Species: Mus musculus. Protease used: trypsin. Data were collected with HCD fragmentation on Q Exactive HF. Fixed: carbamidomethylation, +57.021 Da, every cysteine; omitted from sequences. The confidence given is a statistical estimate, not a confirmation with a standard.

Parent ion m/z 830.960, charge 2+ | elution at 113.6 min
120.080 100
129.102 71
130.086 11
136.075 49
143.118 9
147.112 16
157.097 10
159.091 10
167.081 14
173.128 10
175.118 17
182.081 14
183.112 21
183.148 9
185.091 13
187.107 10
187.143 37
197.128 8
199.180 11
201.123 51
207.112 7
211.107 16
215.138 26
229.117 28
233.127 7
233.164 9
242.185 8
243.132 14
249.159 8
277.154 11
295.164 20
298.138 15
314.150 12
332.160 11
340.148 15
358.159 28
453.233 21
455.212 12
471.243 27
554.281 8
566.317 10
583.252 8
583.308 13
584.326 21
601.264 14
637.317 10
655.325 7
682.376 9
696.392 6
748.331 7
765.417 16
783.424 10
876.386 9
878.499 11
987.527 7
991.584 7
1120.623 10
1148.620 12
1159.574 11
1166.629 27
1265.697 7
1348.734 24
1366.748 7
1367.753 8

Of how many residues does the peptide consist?
It has 14 residues.

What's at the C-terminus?
Y, that is, tyrosine.

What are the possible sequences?
EVELLKPIEDVTIY, good

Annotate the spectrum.
imm(Y): 136.075
y1: 182.081
a2: 201.123
b2-18: 211.107
b2: 229.117
y2-18: 277.154
y2: 295.164
b3-18: 340.148
b3: 358.159
b4-18: 453.233
internal PIED: 455.212
b4: 471.243
internal PIEDV: 554.281
b5-18: 566.317
b5: 584.326
internal PIEDVT: 655.325
b10-18: 1148.620
b10: 1166.629
b11: 1265.697
b12-18: 1348.734
b12: 1366.748
b12 M+1: 1367.753

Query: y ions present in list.
y1 and y2.